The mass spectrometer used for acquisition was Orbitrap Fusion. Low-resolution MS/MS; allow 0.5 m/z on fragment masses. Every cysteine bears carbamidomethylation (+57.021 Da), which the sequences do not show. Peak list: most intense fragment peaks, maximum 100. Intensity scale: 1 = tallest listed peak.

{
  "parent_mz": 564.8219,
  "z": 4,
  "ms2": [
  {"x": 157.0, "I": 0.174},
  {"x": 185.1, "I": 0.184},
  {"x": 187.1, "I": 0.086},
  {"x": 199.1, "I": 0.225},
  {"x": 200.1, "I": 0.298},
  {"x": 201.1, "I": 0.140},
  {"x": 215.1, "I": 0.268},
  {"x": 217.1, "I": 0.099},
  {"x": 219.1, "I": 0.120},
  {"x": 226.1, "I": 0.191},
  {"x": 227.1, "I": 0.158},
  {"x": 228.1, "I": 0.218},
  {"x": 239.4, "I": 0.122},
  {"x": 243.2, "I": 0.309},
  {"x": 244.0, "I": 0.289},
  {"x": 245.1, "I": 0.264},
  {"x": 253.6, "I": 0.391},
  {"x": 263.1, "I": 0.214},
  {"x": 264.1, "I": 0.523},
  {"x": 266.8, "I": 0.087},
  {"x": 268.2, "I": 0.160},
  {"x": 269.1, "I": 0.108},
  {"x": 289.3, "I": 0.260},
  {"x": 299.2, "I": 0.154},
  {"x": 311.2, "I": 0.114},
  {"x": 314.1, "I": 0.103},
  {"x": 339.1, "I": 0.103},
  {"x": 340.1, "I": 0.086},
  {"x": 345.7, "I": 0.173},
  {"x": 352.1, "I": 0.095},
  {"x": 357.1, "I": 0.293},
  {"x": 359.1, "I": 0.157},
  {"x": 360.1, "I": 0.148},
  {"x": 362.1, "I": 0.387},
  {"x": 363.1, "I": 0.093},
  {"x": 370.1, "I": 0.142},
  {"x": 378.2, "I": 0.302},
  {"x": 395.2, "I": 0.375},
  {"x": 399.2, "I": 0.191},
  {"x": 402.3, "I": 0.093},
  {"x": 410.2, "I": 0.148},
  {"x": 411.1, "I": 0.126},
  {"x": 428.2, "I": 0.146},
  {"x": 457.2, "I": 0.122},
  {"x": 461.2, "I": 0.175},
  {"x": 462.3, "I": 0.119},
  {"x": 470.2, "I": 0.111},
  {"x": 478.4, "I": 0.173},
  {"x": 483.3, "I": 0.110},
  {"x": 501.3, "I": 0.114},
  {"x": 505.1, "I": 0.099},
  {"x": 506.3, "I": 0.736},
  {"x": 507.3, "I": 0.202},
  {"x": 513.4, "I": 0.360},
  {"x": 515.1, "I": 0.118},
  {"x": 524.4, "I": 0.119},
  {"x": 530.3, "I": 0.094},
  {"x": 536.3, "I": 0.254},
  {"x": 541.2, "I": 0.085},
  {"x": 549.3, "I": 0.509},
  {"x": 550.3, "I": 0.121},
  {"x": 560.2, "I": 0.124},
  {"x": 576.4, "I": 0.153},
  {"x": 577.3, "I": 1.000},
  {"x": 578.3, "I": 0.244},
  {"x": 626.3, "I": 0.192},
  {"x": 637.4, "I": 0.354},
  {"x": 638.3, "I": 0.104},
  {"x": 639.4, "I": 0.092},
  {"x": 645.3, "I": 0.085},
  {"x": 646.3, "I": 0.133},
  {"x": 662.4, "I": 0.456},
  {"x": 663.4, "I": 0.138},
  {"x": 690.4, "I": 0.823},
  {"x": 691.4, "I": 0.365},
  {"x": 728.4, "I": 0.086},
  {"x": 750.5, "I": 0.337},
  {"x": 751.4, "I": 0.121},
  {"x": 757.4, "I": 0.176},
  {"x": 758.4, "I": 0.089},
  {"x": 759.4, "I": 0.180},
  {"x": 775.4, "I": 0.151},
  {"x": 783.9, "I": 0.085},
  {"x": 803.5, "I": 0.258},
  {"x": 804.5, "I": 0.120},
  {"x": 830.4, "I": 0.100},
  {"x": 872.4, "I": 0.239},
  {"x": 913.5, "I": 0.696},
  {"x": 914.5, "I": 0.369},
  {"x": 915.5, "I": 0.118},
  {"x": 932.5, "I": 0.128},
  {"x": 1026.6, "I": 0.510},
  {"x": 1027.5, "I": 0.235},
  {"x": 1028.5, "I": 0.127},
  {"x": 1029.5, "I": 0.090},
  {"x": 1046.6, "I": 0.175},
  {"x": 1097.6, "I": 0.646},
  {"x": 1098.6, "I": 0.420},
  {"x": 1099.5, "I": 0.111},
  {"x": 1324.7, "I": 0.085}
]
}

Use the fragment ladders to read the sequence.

The precursor ion (m/z 564.8219, charge 4+) has a neutral mass of 2255.258 Da.

y ladder, read from the C-terminal end, beginning with water plus a proton (19.018):
y 268.2: +249.2 = an unresolved gap
y 399.2: +131.0 = M
y 536.3: +137.1 = H
y 637.4: +101.1 = T
y 750.5: +113.1 = L/I
y 913.5: +163.0 = Y
y 1026.6: +113.1 = L/I
y 1097.6: +71.0 = A
y 1324.7: +227.1 = perhaps A + R, or K/Q + V, or L/I + N (order unknown)
From the final y ion to the full peptide (MH+): 931.6 = an unresolved gap

With a proton (1.007) as the starting point, the b ladder from the N-terminus reads:
b 264.1: +263.1 = an unresolved gap
b 378.2: +114.1 = N
b 506.3: +128.1 = K/Q
b 577.3: +71.0 = A
b 690.4: +113.1 = L/I
b 803.5: +113.1 = L/I
b 932.5: +129.0 = E
b 1046.6: +114.1 = N

Given the precursor mass, the b ion at 1046.6 and the y ion at 1097.6 break bonds that are 113.1 apart: L/I

These steps get as far as [263.1]N(K/Q)ALLENLALYLTHM[249.2], leaving the gaps open. Any L could be I.

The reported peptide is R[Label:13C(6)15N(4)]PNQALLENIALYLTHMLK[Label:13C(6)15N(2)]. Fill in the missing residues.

263.1 Da is R[Label:13C(6)15N(4)]P, whose residues add up to 263.162.
249.2 Da is LK[Label:13C(6)15N(2)], whose residues add up to 249.193.
Total: 2255.258 Da calculated, 2255.258 Da from the precursor.

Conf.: very strong, 99%
Peak annotations: 268.2 -> y(2)+; 399.2 -> y(3)+; 200.1 -> y(3)++; 536.3 -> y(4)+; 637.4 -> y(5)+; 750.5 -> y(6)+; 913.5 -> y(7)+; 1026.6 -> y(8)+; 1097.6 -> y(9)+; 549.3 -> y(9)++; 1324.7 -> y(11)+; 783.9 -> y(13)++; 264.1 -> b(2)+; 378.2 -> b(3)+; 506.3 -> b(4)+; 253.6 -> b(4)++; 577.3 -> b(5)+; 289.3 -> b(5)++; 690.4 -> b(6)+; 345.7 -> b(6)++; 803.5 -> b(7)+; 402.3 -> b(7)++; 932.5 -> b(8)+; 1046.6 -> b(9)+; 507.3 -> b(4)+ isotope; 578.3 -> b(5)+ isotope; 638.3 -> y(5)+ isotope; 691.4 -> b(6)+ isotope; 751.4 -> y(6)+ isotope; 804.5 -> b(7)+ isotope; 914.5 -> y(7)+ isotope; 1027.5 -> y(8)+ isotope; 1098.6 -> y(9)+ isotope